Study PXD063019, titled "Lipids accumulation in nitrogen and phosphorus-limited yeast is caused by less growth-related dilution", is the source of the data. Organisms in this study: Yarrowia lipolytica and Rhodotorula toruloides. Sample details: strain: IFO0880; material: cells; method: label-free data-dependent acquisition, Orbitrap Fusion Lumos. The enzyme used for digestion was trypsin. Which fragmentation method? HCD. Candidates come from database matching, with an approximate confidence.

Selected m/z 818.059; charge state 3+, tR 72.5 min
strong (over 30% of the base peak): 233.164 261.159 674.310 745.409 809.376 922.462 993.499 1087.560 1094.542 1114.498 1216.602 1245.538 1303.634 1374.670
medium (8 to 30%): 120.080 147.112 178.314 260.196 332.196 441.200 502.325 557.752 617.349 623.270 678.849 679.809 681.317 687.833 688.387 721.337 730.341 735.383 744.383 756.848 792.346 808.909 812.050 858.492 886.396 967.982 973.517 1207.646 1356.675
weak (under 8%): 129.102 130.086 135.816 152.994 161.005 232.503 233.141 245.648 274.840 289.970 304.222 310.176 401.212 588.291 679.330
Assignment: RASTEEPDLDMLTALQNQEYK [99%]
Mods: none | Theoretical neutral mass: 2451.1588 Da | Matched intensity: 40% | Bond coverage: 11 of 20 | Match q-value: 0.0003
What each peak is: 129.10 is y1-18, 130.09 is y1-17, 147.11 is y1, 310.18 is y2, 441.20 is internal-PDLD, 557.75 is b10^2+, 623.27 is b11^2+, 674.31 is b6, 679.81 is b12^2+, 681.32 is y5, 721.34 is b13-18^2+, 730.34 is b13^2+, 756.85 is b14-18^2+, 792.35 is y6-17, 809.38 is y6, 812.05 is precursor-18^3+, 886.40 is b8, 922.46 is y7, 993.50 is y8, 1094.54 is y9, 1114.50 is b10, 1245.54 is b11
Probably co-isolated: FLASENDLGADLELK (2+), giving 260.20 is y2, 261.16 is b2, 332.20 is b3, 502.33 is y4, 617.35 is y5, 688.39 is y6, 745.41 is y7, 858.49 is y8, 973.52 is y9, 1087.56 is y10, 1216.60 is y11, 1303.63 is y12, 1374.67 is y13